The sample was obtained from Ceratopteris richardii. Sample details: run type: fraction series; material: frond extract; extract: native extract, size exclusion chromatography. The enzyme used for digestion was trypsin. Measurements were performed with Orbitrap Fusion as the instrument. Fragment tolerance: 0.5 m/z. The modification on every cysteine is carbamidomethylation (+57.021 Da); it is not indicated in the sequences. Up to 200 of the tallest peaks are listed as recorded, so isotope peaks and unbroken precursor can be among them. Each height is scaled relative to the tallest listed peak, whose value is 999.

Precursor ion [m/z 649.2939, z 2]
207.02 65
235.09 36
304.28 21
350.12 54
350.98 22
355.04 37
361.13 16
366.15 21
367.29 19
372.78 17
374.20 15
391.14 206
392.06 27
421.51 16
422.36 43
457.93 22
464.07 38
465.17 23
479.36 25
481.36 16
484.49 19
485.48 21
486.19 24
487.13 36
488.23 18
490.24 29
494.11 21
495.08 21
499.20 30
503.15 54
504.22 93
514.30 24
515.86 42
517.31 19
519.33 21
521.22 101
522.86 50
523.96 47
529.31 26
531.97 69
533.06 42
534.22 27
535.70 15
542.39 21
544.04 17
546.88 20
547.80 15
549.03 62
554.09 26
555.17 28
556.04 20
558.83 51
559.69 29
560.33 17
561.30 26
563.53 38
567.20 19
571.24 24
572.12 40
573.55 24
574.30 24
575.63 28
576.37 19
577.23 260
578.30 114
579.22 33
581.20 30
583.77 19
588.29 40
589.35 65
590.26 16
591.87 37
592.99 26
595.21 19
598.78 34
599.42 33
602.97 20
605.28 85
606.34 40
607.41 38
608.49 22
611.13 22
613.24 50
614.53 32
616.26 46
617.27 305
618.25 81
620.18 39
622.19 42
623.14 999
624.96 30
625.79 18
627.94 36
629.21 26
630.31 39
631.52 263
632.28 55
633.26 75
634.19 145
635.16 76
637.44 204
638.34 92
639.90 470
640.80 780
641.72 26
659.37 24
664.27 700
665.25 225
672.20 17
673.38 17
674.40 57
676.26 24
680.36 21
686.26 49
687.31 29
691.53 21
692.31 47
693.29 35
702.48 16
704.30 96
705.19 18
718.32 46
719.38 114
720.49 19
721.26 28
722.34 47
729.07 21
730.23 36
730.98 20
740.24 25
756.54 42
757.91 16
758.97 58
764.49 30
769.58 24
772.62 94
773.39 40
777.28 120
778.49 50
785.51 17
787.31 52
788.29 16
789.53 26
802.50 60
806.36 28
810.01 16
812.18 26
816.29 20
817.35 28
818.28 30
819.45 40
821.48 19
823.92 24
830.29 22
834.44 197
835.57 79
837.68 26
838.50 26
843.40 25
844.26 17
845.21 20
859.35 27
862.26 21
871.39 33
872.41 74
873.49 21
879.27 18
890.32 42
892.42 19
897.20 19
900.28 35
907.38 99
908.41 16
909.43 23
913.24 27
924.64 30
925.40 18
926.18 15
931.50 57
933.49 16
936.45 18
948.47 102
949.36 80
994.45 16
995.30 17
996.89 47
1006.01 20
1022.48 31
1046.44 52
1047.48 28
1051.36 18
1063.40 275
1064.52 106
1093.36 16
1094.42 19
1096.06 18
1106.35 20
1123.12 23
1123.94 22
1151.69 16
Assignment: SFDNGLSWSER (confidence 99%)
Mods: none
Formula: C56H80N16O20
Mass error: -0.2 ppm
Explained intensity: 37%
Bond coverage: 7 of 10
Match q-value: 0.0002
Neutral mass: 1296.573 Da
Peak identities: 235.09 b2, 350.12 b3, 391.14 y3, 392.06 y3 isotope, 464.07 b4, 503.15 b5-H2O, 504.22 b5-NH3, 521.22 b5, 577.23 y4, 578.30 y4 isotope, 616.26 b6-H2O, 617.27 b6-NH3, 618.25 b6-NH3 isotope, 634.19 b6, 635.16 b6 isotope, 639.90 prec-H2O 2+, 664.27 y5, 665.25 y5 isotope, 704.30 b7-NH3, 705.19 b7-NH3 isotope, 721.26 b7, 777.28 y6, 834.44 y7, 835.57 y7 isotope, 890.32 b8-NH3, 907.38 b8, 908.41 b8 isotope, 948.47 y8, 1046.44 y9-NH3, 1047.48 y9-NH3 isotope, 1063.40 y9, 1064.52 y9 isotope